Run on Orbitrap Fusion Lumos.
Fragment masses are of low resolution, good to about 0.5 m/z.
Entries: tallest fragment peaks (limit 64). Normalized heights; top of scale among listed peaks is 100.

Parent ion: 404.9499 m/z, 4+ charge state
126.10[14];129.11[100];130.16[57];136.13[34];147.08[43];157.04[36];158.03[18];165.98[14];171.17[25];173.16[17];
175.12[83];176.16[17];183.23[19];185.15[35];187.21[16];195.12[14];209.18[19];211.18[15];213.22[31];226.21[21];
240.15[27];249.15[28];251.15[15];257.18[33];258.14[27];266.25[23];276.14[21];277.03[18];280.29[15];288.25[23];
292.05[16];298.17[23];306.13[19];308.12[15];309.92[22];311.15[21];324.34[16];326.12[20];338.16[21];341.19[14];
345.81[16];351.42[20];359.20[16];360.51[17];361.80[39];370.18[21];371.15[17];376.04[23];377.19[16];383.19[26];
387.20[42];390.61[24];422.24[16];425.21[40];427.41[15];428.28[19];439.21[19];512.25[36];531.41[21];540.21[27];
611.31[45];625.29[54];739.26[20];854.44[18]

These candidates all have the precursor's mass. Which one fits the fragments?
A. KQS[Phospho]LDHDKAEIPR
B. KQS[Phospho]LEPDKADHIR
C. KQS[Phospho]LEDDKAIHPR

B, KQS[Phospho]LEPDKADHIR. Tally of matched b and y ions: 6 for A, 15 for B and 6 for C.

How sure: 99%
Interpreted peaks: 129.11 (b2++), 157.04 (y1-H2O), 175.12 (y1), 240.15 (b2-NH3), 257.18 (b2), 288.25 (y2), 306.13 (y5++), 326.12 (b3-H3PO4), 370.18 (y6++), 425.21 (y3), 540.21 (y4), 611.31 (y5), 854.44 (y7)